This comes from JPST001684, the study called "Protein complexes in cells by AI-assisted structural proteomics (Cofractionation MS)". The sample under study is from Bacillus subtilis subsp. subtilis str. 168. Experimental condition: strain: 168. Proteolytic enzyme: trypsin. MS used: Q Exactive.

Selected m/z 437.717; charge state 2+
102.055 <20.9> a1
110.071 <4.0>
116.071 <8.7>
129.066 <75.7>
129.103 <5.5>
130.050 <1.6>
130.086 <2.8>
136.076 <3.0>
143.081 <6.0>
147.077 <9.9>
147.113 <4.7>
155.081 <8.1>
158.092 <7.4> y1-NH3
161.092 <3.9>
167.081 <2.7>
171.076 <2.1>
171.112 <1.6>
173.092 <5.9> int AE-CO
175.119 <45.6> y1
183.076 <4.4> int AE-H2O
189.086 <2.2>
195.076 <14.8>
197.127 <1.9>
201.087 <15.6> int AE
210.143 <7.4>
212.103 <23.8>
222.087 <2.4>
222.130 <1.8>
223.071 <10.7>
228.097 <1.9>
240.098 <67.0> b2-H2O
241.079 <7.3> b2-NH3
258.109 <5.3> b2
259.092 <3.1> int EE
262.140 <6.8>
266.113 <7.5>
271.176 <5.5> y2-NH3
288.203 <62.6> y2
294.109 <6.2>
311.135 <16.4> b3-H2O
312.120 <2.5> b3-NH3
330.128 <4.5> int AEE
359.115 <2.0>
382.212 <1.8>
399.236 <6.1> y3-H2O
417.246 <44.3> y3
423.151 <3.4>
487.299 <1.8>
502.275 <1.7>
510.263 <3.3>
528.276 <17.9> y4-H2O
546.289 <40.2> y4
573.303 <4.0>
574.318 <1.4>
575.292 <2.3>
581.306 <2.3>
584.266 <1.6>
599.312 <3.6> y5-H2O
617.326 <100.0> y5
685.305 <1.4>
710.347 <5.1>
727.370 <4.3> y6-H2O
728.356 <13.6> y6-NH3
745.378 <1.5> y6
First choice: EQAEELR, 99%
Modifications: none
Bonds covered: 6 of 6
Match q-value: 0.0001
Protein: Elongation factor G (fusA, P80868)
Measured neutral mass: 873.419 Da